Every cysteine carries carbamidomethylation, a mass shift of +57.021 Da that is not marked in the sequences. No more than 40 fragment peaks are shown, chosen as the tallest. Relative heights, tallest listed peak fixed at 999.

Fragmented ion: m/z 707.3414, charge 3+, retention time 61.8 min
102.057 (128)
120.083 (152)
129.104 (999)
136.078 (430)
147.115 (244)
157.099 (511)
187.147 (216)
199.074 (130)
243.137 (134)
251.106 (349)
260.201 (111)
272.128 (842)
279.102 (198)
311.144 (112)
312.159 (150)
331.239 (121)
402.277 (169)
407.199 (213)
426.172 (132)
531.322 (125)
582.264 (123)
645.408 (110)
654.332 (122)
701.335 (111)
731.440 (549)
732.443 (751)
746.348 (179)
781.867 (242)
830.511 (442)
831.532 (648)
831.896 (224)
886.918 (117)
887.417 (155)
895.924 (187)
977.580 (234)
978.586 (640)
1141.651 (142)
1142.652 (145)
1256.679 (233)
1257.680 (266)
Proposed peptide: ESLEVAPAVAEYLTFDAEK plus a calcium ion in place of two protons (+37.947 Da), site not determined
Probability: 0.30
Runners-up: another sequence or form [0.70]
Measured neutral mass: 2119.002 Da
Explained peaks: 102.057 is a1, 120.083 is imm. F, 136.078 is imm. Y, 147.115 is y1, 199.074 is b2-H2O, 312.159 is b3-H2O, 701.335 is prec-H2O+++, 746.348 is y13++, 781.867 is y14++, 886.918 is y16-H2O++, 887.417 is y16-H2O++ isotope, 895.924 is y16++

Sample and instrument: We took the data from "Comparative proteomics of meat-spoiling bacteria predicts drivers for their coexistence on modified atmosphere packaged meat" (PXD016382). Sample details: material: bacterial cells; medium: meat simulation medium; time: exponential growth phase. Protease used: trypsin. These are HCD spectra acquired on Q Exactive HF-X.